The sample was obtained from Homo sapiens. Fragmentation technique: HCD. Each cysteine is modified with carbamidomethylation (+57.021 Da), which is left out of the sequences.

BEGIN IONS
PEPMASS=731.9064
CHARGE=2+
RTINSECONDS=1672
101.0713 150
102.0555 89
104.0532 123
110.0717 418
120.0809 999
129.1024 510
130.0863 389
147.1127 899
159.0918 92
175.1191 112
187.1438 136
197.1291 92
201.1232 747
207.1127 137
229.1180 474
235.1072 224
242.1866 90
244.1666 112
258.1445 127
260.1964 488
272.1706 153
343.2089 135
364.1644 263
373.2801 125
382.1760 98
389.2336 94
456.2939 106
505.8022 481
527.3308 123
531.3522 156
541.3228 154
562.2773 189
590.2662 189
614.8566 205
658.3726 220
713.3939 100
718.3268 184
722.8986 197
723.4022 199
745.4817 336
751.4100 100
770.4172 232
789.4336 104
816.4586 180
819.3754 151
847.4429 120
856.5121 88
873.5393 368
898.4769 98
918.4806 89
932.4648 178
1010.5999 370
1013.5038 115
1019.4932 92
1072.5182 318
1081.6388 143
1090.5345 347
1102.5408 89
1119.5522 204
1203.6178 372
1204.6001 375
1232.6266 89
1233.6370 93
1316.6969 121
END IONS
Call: FSFAHQTISALIK 99%
Elemental formula: C69H107N17O18
Theoretical neutral mass: 1461.7980 Da
Precursor mass error: +0.2 ppm
Matched intensity: 73%
Backbone bonds with an ion: 12 of 12
Observed mass: 1461.798 Da
Residues the ladder does not order: none
Interpreted peaks:
m/z 101.0713: imm(Q)
m/z 110.0717: imm(H)
m/z 120.0809: imm(F)
m/z 129.1024: y1-H2O
m/z 130.0863: y1-NH3
m/z 147.1127: y1
m/z 201.1232: int(IS)
m/z 207.1127: a2
m/z 235.1072: b2
m/z 242.1866: y2-H2O
m/z 260.1964: y2
m/z 364.1644: b3-H2O
m/z 373.2801: y3
m/z 382.1760: b3
m/z 505.8022: y9++
m/z 531.3522: y5
m/z 541.3228: y10++
m/z 562.2773: a5
m/z 590.2662: b5
m/z 614.8566: y11++
m/z 658.3726: y12++
m/z 718.3268: b6
m/z 722.8986: parent-H2O++
m/z 723.4022: parent-H2O++ 13C
m/z 745.4817: y7
m/z 819.3754: b7
m/z 856.5121: y8-NH3
m/z 873.5393: y8
m/z 932.4648: b8
m/z 1010.5999: y9
m/z 1019.4932: b9
m/z 1072.5182: b10-H2O
m/z 1081.6388: y10
m/z 1090.5345: b10
m/z 1203.6178: b11
m/z 1316.6969: b12